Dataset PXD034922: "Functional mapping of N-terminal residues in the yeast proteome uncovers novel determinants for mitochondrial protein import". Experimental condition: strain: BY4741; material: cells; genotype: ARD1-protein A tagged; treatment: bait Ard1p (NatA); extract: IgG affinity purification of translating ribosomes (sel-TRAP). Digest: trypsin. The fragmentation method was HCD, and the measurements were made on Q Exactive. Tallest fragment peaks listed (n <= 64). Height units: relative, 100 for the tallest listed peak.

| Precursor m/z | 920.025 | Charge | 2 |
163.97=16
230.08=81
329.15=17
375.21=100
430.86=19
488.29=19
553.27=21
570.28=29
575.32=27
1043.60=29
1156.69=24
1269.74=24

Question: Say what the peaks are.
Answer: 375.21 y3, 488.29 y4, 575.32 y5, 1043.60 y9, 1156.69 y10, 1269.74 y11, 230.08 b2, 329.15 b3, 570.28 b5, 553.27 b5-NH3

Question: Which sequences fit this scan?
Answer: DNVQLLINQLLSLPMK [secure]

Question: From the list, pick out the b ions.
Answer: b2, b3 and b5.

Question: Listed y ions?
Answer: y3, y4, y5, y9, y10 and y11.